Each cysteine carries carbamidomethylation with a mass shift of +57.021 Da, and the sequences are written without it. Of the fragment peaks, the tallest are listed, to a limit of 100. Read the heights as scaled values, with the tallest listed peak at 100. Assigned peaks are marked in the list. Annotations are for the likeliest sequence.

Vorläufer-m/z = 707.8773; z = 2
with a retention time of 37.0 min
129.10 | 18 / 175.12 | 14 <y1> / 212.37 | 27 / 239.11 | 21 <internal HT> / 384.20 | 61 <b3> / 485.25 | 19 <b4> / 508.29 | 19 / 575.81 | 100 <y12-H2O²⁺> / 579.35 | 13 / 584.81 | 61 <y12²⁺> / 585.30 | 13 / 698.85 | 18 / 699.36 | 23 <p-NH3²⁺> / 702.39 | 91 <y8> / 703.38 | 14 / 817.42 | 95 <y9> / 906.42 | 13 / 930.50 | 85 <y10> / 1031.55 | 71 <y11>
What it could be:
#1 FVHTLN(deam)GSGVAVGR | 0.90
Mods: deamidation on N6
Chemical formula: C62H99N19O19
Calculated monoisotopic mass: 1413.7365 Da
Error: +2.5 ppm
Explained intensity: 83%
Species: Brucella abortus
Stretches of unproven order: F1-V2, G7-G13

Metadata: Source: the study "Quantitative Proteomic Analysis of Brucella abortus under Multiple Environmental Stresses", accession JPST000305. The sample originates from Brucella abortus. Sample conditions: strain: 104-M; material: cells. The sample was digested using trypsin. MS instrument: Q Exactive.